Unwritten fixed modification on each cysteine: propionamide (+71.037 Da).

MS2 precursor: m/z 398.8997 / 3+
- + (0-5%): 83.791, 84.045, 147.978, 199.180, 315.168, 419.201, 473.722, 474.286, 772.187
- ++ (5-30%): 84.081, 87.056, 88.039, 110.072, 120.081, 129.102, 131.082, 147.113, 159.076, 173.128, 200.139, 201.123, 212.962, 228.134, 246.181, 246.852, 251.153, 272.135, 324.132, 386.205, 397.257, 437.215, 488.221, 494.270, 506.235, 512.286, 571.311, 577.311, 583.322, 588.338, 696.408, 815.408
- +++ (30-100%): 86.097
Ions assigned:
147.113	y1
397.257	y3
512.286	y4
583.322	y5
696.408	y6
159.076	b2
386.205	b4
129.102	y1-H2O
131.082	a2
315.168	internal-SIN
324.132	internal-AN[Deamidated]H
437.215	internal-LAN[Deamidated]H
84.081	Imm-K-NH3
86.097	Imm-L/I
87.056	Imm-N
110.072	Imm-H
Putative peptide: ASINLLAN[Deamidated]HLK
Confidence: 0.99
Calculated mass: 1193.6768 Da
Precursor error: +0.4 ppm
Share of listed intensity explained: 50%
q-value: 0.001
Organism: Bos taurus
Precursor neutral mass: 1193.677 Da
Order not shown by the fragments: A1-S2, I3-N4, H9-L10

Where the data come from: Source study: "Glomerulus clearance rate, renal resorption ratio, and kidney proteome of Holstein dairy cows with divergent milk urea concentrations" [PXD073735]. Sample from Bos taurus. Sample conditions: strain: German Holstein; material: kidney cortex and medulla; medium: total mixed ration, 15% crude protein. Proteins were subjected to digestion with trypsin. Instrument used: Q Exactive HF.